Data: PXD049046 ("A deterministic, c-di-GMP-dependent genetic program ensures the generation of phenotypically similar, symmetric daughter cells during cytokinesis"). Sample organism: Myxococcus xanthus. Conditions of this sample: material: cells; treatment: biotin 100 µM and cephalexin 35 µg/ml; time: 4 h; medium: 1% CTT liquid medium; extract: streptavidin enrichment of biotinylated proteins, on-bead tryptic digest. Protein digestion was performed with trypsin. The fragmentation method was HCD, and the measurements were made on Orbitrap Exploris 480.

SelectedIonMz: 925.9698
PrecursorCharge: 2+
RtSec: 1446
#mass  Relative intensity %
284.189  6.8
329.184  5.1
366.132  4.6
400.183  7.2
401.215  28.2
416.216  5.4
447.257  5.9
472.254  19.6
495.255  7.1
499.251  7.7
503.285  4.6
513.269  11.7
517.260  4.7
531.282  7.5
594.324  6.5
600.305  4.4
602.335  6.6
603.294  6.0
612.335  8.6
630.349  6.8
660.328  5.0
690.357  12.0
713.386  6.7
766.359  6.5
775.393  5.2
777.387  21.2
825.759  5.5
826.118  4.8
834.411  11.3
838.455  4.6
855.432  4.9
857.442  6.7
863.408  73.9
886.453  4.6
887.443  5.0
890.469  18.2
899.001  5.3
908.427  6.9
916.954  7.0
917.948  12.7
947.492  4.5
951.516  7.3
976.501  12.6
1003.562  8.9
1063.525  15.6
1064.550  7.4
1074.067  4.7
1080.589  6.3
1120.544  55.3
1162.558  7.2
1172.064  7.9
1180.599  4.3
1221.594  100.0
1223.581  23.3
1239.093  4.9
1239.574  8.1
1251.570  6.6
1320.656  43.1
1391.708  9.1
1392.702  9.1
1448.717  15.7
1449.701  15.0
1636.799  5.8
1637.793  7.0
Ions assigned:
  401.215 y3
  472.254 y4
  603.294 y5
  766.359 y6
  863.408 y7
  976.501 y8
  1063.525 y9
  1120.544 y10
  1221.594 y11
  1320.656 y12
  1391.708 y13
  1448.717 y14
  775.393 y15(2+)
  1636.799 y16
  531.282 b6
  630.349 b7
  513.269 b6-18
  612.335 b7-18
  713.386 b8-18
  857.442 b10-18
  503.285 a6
  916.954 precursor-18(2+)
  329.184 TGAV internal
  1392.702 y13 isotope
  1637.793 y16 isotope
Candidates, best first:
1) LTSTGAVTGSLPYMAPER (99%)
Modifications: none
Theoretical neutral mass: 1849.9244 Da
Mass error: +0.3 ppm
Share of listed intensity explained: 61%
Neutral mass: 1849.925 Da
Order not fixed by the main ion series: L1-T2, P16-R18